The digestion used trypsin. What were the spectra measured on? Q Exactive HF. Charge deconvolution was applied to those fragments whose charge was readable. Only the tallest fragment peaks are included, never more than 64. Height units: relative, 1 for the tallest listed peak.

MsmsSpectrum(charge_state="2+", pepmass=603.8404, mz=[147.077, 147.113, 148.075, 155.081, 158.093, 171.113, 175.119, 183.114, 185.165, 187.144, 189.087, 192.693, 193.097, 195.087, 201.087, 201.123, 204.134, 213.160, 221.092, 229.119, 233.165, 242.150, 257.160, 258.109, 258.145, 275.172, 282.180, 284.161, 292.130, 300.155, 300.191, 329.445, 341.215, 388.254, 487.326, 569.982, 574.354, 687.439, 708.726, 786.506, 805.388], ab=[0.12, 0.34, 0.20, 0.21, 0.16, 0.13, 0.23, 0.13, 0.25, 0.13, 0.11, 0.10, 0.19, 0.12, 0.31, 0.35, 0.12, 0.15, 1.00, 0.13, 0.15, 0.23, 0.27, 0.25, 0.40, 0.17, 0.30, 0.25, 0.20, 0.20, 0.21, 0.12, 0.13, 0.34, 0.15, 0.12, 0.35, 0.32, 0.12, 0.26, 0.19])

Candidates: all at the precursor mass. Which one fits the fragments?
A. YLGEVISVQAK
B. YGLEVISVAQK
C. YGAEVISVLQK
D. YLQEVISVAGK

The peptide is YGAEVISVLQK (C). Ion types: b and y; matched: 1 for A, 3 for B, 9 for C and 4 for D.

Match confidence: 0.99
Marked peaks:
- 147.113: y1
- 183.114: int. IS-H2O
- 185.165: int. VI-CO
- 193.097: a2
- 201.087: int. AE
- 201.123: int. IS
- 213.160: int. VI
- 221.092: b2
- 229.119: int. EV
- 242.150: int. LQ
- 257.160: y2-H2O
- 258.109: int. GAE
- 258.145: y2-NH3
- 275.172: y2
- 282.180: int. VIS-H2O
- 292.130: b3
- 300.155: int. AEV
- 300.191: int. VIS
- 341.215: int. VLQ
- 388.254: y3
- 487.326: y4
- 574.354: y5
- 687.439: y6
- 786.506: y7